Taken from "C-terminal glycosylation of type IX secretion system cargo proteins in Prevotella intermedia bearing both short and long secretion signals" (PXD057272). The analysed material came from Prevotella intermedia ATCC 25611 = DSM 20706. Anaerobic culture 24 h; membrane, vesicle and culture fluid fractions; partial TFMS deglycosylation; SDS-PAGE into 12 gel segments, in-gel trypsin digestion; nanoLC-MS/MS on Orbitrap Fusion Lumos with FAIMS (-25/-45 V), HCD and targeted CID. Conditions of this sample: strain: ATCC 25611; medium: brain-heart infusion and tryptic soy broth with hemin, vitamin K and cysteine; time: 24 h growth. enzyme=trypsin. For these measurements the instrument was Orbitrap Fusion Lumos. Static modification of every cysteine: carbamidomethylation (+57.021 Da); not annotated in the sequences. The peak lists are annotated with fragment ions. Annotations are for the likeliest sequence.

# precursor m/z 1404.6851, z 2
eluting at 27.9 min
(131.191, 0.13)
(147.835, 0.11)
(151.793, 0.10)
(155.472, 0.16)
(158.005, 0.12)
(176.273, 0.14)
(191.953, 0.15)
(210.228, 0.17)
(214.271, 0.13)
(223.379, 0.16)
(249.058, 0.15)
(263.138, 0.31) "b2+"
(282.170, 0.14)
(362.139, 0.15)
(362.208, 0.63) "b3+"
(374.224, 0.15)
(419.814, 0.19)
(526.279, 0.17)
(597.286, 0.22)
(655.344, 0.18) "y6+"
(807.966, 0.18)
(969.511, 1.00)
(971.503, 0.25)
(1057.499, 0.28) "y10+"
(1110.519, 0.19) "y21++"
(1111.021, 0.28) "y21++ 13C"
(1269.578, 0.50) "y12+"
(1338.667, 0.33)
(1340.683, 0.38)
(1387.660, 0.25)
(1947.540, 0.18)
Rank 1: YVVVQPGVVEGM[Oxidation]KHPDTGEDLNGSHK (prob. 60%); or other (prob. 40%)